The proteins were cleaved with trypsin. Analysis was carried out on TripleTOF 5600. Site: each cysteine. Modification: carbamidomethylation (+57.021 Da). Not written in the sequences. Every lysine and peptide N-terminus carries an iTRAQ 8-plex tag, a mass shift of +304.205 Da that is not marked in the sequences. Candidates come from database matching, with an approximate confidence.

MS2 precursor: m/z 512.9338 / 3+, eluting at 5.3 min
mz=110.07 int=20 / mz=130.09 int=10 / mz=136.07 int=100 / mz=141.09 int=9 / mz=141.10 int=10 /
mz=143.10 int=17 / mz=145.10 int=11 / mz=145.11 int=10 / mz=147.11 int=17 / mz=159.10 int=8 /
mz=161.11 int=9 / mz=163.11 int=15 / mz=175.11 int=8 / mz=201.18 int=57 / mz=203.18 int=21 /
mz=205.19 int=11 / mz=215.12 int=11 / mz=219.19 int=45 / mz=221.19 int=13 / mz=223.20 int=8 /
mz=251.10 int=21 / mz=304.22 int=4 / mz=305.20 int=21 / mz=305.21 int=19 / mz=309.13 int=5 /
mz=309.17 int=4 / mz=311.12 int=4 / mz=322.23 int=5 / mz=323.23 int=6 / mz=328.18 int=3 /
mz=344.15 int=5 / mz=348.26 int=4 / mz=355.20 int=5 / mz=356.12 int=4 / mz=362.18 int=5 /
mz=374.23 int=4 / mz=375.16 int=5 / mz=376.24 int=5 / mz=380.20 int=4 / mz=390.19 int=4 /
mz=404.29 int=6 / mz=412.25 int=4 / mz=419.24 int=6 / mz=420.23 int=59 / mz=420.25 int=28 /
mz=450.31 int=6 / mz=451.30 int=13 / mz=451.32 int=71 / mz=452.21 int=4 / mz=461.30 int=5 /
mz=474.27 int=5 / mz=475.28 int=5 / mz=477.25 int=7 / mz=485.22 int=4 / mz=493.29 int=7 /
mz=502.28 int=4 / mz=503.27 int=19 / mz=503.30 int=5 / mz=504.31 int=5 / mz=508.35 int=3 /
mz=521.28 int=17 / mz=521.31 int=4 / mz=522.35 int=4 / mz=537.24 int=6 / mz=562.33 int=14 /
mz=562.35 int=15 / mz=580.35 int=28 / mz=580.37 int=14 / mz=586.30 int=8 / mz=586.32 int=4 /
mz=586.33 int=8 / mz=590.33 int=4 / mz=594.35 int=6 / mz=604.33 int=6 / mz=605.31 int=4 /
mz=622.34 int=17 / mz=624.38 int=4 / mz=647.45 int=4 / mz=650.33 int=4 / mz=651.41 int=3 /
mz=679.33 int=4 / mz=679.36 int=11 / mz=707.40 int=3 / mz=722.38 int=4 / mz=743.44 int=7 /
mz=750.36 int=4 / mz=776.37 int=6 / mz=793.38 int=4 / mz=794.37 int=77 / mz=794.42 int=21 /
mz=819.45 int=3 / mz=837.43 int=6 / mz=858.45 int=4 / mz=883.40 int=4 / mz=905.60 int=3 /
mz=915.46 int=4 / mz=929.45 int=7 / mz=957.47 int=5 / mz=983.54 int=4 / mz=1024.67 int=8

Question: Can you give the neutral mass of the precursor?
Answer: It comes to 1535.780 Da, via (m/z − 1.00728) × 3.

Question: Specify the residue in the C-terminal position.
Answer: That is lysine (K).

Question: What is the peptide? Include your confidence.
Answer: DTTGDYEK
How sure: 99%

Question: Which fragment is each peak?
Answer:
imm(Y)	136.07
intact tag	305.21
b1	420.23
y1	451.32
a2	493.29
b2-H2O	503.27
b2	521.28
y2-H2O	562.35
y2	580.35
b3-H2O	604.33
b3	622.34
b4	679.36
b5-H2O	776.37
b5	794.37
y4	858.45
y5	915.46

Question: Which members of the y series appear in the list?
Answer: y1, y2, y4 and y5.

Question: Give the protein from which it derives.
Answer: Annexin (Ahy_A07g035392, A0A445CDT0), residues 352 to 359; it is shared, with other genes numbering 2.

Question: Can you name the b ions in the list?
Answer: b1, b2, b3, b4 and b5.